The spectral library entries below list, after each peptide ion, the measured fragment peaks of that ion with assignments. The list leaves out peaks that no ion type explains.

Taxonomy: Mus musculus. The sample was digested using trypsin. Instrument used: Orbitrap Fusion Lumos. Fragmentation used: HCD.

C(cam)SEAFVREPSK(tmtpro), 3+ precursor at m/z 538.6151
120.0810 6 imm. F
220.0754 41 a2
230.0597 15 b2-H2O
248.0704 22 b2
305.2146 7 cleaved tag
359.1024 26 b3-H2O
377.1129 19 b3
451.3204 16 y1
460.7788 20 y5++
510.3128 40 y6++
532.6112 7 parent-H2O+++
583.8473 71 y7++
619.3660 100 y8++
635.4059 30 y3
674.8826 16 y9-H2O++
683.8873 86 y9++
718.3998 9 y10-H2O++
727.4035 58 y10++
764.4474 7 y4
Chance of being right: 99%

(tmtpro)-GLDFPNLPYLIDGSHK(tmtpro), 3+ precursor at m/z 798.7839
110.0713 18 imm. H
120.0808 11 imm. F
212.1030 37 PN internal
233.1285 20 PY-CO internal
261.1235 24 PY internal
294.6931 18 y2++
305.2144 11 cleaved tag
325.1877 7 PNL internal
366.7199 11 y4++
374.2076 17 LPY internal
424.2337 9 y5++
451.3199 42 y1
475.3196 8 b2
480.7757 7 y6++
537.3177 6 y7++
588.3792 24 y2
590.3471 71 b3
667.3759 11 y9++
675.4113 7 y3
709.4223 11 a4
732.4329 31 y4
737.4158 100 b4
847.4594 36 y5
948.5111 60 b6
960.5439 21 y6
1033.6001 11 a7
1061.5958 34 b7
1073.6284 9 y7
1333.7424 16 y9
Chance of being right: 99%

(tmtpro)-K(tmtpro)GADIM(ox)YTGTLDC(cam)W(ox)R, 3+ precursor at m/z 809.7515
175.1191 29 y1
305.2147 17 cleaved tag
369.2624 10 b1++
490.8053 100 b4++
537.2249 85 y3
547.3480 21 b5++
620.8660 16 b6++
652.2540 11 y4
788.4165 75 parent-CH4SO+++
866.3791 12 y6
923.4061 35 y7
1024.4526 26 y8
1187.5140 23 y9
1270.5531 21 y10-CH4SO
1383.6384 39 y11-CH4SO
1626.7328 19 y14-CH4SO
Chance of being right: 90%